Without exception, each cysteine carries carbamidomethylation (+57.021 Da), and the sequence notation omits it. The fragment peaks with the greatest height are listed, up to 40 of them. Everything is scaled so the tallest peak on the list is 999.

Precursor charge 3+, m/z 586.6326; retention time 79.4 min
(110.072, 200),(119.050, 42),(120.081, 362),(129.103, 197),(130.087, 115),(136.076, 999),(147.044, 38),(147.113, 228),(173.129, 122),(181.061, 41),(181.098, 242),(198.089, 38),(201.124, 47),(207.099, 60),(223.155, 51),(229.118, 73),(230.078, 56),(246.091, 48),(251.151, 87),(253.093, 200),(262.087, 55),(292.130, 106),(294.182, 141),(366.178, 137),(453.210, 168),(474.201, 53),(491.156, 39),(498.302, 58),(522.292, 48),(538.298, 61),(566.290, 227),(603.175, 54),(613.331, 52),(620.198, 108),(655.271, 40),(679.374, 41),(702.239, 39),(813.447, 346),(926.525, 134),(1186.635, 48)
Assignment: M[+15.9949]NNDEVILSLDHITK (near certain, 99%)
Modifications: oxidation on M1
Chemical formula: C74H124N20O27S
Monoisotopic mass: 1756.8666 Da
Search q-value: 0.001
Protein: ABC transporter domain-containing protein (HMPREF9195_00035, A0AA87NUV6)
Residues the ladder does not order: M1-N2, N3-D4, V6-I7, S9-L10, H12-T14
Explained peaks: 147.113 = y1, 498.302 = y4, 613.331 = y5, 813.447 = y7, 926.525 = y8, 262.087 = b2, 491.156 = b4, 620.198 = b5, 129.103 = y1-H2O, 130.087 = y1-NH3, 198.089 = b2-CH4SO, 603.175 = b5-NH3, 655.271 = b6-CH4SO, 702.239 = b6-NH3, 366.178 = int LDH, 453.210 = int SLDH, 110.072 = H immonium

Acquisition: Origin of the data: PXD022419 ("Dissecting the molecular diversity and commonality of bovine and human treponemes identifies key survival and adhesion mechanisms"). Conditions of this sample: organism: Treponema sp. T19; material: cell pellet. The proteins were cleaved with trypsin. Mass spectrometer used: Q Exactive.